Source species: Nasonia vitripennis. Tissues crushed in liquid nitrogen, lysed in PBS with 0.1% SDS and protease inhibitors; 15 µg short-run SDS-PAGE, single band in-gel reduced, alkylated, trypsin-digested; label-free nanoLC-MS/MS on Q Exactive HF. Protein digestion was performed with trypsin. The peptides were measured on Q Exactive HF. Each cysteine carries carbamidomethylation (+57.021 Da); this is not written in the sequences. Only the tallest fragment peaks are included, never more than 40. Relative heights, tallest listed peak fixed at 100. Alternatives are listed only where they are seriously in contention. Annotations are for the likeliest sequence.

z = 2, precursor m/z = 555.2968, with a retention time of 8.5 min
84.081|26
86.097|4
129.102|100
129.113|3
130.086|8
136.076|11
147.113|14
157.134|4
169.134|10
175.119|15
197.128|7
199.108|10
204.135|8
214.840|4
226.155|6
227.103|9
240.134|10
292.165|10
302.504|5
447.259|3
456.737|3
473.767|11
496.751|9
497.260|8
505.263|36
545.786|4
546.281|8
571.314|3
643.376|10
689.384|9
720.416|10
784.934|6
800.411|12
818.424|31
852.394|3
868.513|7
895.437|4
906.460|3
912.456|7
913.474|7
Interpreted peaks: 147.113: y1 +K, 204.135: y2 +G, 447.259: y4 +KD, 689.384: y6 +LE, 818.424: y7 +E, 473.767: y8++ +K, 292.165: b2 +YK, 906.460: b7, 129.102: y1-H2O, 130.086: y1-NH3, 800.411: y7-H2O, 546.281: precursor-H2O++, 84.081: imm. K-NH3, 86.097: imm. L/I, 136.076: imm. Y
Match: YKELEKDGK (high, 99%)
Precursor error: +2.3 ppm | Intensity explained: 56% | Protein match: Coatomer subunit beta (100114081, A0A7M7GBU4) | Order not shown by the fragments: L4-E5, K6-D7